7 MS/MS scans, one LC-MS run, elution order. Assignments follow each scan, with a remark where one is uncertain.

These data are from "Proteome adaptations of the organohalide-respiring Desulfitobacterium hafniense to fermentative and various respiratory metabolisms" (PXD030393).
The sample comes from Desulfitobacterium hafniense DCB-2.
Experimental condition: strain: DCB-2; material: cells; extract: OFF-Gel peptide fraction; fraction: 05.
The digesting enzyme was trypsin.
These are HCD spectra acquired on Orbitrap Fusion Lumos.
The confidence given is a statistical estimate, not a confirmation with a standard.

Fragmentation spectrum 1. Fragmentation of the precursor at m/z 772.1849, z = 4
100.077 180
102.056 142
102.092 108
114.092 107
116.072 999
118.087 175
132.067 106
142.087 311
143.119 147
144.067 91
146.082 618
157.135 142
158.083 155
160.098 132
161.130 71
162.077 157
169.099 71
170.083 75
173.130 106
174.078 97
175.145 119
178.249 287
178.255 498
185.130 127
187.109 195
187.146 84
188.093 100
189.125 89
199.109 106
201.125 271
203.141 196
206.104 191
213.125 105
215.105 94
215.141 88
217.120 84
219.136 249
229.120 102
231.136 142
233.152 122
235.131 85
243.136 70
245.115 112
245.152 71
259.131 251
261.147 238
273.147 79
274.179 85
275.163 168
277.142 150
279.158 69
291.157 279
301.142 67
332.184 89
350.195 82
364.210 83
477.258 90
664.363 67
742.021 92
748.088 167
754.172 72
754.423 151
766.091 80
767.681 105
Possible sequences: unknown
Neutral mass: 3084.710 Da

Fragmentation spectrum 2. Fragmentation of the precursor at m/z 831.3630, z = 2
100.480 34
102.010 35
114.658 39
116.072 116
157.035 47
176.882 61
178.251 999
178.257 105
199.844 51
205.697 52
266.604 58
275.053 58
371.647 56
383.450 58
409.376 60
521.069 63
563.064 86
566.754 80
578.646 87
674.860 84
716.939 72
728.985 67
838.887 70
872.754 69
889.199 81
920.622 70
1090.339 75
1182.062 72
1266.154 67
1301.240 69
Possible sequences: no peptide assigned
Neutral mass: 1660.711 Da

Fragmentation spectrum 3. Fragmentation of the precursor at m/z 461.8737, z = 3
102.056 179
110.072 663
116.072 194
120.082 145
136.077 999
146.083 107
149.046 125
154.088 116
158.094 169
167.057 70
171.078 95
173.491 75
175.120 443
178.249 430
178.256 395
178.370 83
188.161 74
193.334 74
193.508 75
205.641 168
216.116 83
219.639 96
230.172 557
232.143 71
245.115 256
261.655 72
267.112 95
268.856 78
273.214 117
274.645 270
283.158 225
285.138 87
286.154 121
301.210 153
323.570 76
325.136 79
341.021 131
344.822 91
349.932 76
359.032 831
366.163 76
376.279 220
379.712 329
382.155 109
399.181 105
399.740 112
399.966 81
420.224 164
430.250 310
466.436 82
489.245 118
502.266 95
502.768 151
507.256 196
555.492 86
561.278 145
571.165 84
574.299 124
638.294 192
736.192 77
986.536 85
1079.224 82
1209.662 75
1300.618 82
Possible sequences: unknown
Neutral mass: 1382.599 Da

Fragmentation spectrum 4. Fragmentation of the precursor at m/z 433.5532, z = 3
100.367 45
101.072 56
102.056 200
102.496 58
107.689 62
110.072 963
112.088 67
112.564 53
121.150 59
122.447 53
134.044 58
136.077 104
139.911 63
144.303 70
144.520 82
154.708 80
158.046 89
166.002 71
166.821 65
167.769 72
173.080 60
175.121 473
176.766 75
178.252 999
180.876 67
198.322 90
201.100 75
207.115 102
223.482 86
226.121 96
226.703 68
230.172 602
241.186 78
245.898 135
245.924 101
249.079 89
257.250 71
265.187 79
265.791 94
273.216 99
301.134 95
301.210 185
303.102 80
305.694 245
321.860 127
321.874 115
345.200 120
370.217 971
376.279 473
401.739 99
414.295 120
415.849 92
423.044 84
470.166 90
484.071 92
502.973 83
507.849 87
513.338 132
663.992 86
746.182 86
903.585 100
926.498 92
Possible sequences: no confident match
Neutral mass: 1297.638 Da

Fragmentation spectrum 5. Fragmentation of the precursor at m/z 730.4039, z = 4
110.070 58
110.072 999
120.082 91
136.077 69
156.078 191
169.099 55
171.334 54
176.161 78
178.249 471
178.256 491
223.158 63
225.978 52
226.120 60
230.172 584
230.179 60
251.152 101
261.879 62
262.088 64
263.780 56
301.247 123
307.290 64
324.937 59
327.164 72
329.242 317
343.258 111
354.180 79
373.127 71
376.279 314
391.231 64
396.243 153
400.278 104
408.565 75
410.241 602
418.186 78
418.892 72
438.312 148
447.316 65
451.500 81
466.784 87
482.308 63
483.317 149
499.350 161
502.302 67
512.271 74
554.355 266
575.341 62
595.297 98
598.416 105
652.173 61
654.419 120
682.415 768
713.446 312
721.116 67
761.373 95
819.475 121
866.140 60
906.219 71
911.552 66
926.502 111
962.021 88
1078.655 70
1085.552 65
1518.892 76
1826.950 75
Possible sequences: unknown
Neutral mass: 2917.586 Da

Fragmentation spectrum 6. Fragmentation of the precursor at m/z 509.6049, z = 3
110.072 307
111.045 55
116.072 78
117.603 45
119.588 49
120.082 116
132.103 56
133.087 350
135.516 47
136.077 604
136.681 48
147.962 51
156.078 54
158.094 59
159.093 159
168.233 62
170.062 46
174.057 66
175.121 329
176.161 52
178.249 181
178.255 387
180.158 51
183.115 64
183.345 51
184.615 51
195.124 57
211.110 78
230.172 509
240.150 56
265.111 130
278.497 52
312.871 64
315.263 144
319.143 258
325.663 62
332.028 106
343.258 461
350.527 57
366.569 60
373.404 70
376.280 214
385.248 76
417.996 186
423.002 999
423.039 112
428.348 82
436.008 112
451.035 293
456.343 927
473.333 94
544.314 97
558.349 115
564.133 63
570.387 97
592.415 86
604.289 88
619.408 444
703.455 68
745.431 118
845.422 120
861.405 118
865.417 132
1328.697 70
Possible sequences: no peptide assigned
Neutral mass: 1525.793 Da

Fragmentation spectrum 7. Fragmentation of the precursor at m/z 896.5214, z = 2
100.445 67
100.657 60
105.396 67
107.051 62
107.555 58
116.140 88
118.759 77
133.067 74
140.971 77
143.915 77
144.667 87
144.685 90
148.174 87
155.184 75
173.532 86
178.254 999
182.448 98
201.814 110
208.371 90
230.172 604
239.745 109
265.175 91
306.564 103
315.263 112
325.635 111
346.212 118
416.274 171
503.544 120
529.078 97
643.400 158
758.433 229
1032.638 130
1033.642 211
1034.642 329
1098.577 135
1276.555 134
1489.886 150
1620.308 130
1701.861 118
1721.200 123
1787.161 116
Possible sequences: unknown
Neutral mass: 1791.028 Da